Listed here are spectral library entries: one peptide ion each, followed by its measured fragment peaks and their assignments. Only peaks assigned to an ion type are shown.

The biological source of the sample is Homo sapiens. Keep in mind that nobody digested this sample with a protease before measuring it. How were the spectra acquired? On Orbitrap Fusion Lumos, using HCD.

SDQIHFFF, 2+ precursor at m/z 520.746
#1 110.071 [48] imm H
#2 120.081 [999] imm F
#3 166.086 [287] y1
#4 175.071 [88] a2
#5 203.066 [109] b2
#6 313.155 [39] y2
#7 331.125 [50] b3
#8 379.209 [50] int(QIH)
#9 398.220 [64] int(IHF)
#10 553.273 [34] a5
#11 581.268 [126] b5
#12 597.283 [81] y4
#13 700.340 [51] a6
#14 728.337 [137] b6
#15 821.405 [43] y6-NH3
#16 838.424 [33] y6
#17 847.411 [39] a7
#18 875.406 [73] b7
Estimated confidence: 99%

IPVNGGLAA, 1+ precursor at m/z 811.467
#1 183.149 [358] a2
#2 211.144 [557] b2
#3 229.093 [556] int(NGG)
#4 310.212 [246] b3
#5 311.171 [580] int(PVN)
#6 342.177 [633] int(NGGL)
#7 368.194 [319] int(PVNG)
#8 424.254 [487] b4
#9 425.214 [198] int(PVNGG)
#10 453.284 [128] a5
#11 481.277 [156] b5
#12 502.264 [104] y6
#13 510.305 [521] a6
#14 521.272 [810] b6-NH3
#15 538.299 [999] b6
#16 623.388 [630] a7
#17 634.359 [163] b7-NH3
#18 651.382 [383] b7
#19 681.358 [169] y8-NH3
#20 694.423 [209] a8
#21 698.384 [696] y8
#22 722.420 [188] b8
#23 793.459 [139] precursor-H2O
#24 794.440 [215] precursor-NH3
Estimated confidence: 99%

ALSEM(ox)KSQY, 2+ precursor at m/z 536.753
#1 136.076 [204] imm Y
#2 157.134 [999] a2
#3 182.081 [200] y1
#4 185.129 [333] b2
#5 492.212 [129] int(SEM(ox)K)
#6 525.267 [128] y4
#7 527.747 [67] precursor-H2O(2+)
#8 608.303 [66] y5-CH4SO
#9 672.302 [245] y5
#10 763.365 [66] b7
#11 801.342 [97] y6
#12 824.378 [199] y7-CH4SO
#13 871.348 [119] y7-NH3
#14 888.377 [760] y7
Estimated confidence: 99%

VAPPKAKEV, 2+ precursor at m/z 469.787
#1 118.086 [10] y1
#2 141.102 [22] int(AP-CO)
#3 143.118 [133] a2
#4 169.097 [24] int(AP)
#5 171.113 [104] b2
#6 226.155 [25] int(PK)
#7 229.118 [31] y2-H2O
#8 258.144 [18] int(KE)
#9 323.207 [17] int(PPK)
#10 336.208 [68] y6(2+)
#11 375.729 [57] y7-H2O(2+)
#12 384.734 [999] y7(2+)
#13 394.245 [13] int(APPK)
#14 420.254 [61] y8(2+)
#15 425.287 [22] int(PKAK)
#16 446.261 [15] y4
#17 522.339 [47] int(PPKAK)
#18 554.332 [31] int(PKAKE)
#19 574.355 [18] y5
#20 651.386 [30] int(PPKAKE)
#21 653.399 [29] y6-H2O
#22 671.409 [254] y6
#23 768.461 [397] y7
#24 839.504 [28] y8
Estimated confidence: 99%